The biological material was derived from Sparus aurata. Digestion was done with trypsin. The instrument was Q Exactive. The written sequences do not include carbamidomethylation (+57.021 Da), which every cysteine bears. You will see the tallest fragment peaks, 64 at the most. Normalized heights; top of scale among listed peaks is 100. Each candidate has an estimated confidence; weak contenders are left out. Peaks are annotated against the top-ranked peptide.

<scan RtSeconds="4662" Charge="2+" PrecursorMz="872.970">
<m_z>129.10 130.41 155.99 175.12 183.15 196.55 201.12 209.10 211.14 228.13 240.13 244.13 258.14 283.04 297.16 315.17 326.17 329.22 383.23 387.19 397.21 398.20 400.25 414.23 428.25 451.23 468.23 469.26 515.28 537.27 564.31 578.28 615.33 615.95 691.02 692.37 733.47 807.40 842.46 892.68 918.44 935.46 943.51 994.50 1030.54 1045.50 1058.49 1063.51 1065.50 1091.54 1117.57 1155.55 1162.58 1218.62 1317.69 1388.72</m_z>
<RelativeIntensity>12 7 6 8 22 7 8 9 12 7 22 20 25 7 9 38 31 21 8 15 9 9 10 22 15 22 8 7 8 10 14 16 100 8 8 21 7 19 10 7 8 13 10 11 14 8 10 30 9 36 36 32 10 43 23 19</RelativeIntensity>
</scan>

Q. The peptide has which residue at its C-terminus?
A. The residue is lysine (K).

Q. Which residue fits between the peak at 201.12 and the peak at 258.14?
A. The peaks are 57.02 apart, matching glycine (G) with residue mass 57.02.

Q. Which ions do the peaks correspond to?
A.
y5	615.33
y7	842.46
y8	943.51
y9	1030.54
y10	1117.57
y11	1218.62
y12	1317.69
y13	1388.72
b2	201.12
b3	258.14
b5	428.25
y1-H2O	129.10
y3-H2O	387.19
b3-H2O	240.13
a5	400.25
internal GVA	228.13
internal SGV	244.13
internal SGVA	315.17

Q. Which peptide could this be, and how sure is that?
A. ISGVAVTSSTNLPIEEK
Confidence: 0.99

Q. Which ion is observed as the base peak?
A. That peak, m/z 615.33, is y5: the last 5 residues (PIEEK), charge 1+.

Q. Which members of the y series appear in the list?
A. y5, y7, y8, y9, y10, y11, y12 and y13.